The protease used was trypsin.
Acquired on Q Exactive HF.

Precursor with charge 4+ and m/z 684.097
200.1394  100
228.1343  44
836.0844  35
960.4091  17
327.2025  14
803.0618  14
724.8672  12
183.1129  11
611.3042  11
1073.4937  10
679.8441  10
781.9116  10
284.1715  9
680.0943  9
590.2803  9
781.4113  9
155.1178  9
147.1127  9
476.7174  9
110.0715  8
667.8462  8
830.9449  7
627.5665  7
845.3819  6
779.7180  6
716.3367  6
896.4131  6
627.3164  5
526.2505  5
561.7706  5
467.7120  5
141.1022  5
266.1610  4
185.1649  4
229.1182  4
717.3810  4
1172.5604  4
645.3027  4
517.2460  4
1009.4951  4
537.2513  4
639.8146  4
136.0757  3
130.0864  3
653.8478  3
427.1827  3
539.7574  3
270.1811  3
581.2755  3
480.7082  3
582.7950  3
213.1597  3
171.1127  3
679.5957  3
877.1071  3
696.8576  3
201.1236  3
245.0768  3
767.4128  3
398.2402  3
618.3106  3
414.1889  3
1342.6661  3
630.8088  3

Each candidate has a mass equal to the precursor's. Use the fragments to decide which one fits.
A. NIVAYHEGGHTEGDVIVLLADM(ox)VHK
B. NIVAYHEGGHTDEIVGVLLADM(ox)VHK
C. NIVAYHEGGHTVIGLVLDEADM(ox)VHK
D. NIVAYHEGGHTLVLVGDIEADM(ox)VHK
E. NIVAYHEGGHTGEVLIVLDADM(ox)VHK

NIVAYHEGGHTVIGLVLDEADM(ox)VHK, option C.

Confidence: 0.99
Annotated peaks:
  110.0715 imm(H)
  130.0864 y1-17
  136.0757 imm(Y)
  147.1127 y1
  171.1127 int(VA)
  183.1129 int(TV-18)
  185.1649 int(IV-28)
  200.1394 a2
  201.1236 int(TV)
  213.1597 int(IV)
  228.1343 b2
  229.1182 int(LD)
  245.0768 int(DE)
  266.1610 y2-18
  270.1811 int(VIG)
  284.1715 y2
  327.2025 b3
  398.2402 b4
  414.1889 y7-18(2+)
  480.7082 y8(2+)
  537.2513 y9(2+)
  539.7574 b10(2+)
  581.2755 b11-18(2+)
  590.2803 b11(2+)
  627.3164 y23(4+)
  627.5665 y23(4+) isotope
  630.8088 b12-18(2+)
  639.8146 b12(2+)
  645.3027 y5
  679.5957 p-18(4+)
  679.8441 p-17(4+)
  680.0943 p-17(4+) isotope
  716.3367 y6
  724.8672 b14(2+)
  781.4113 b15(2+)
  781.9116 b15(2+) isotope
  803.0618 y22(3+)
  830.9449 b16(2+)
  836.0844 y23(3+)
  845.3819 y7
  896.4131 y8-64
  960.4091 y8
  1009.4951 y19-18(2+)
  1073.4937 y9
  1172.5604 y10
  1342.6661 y12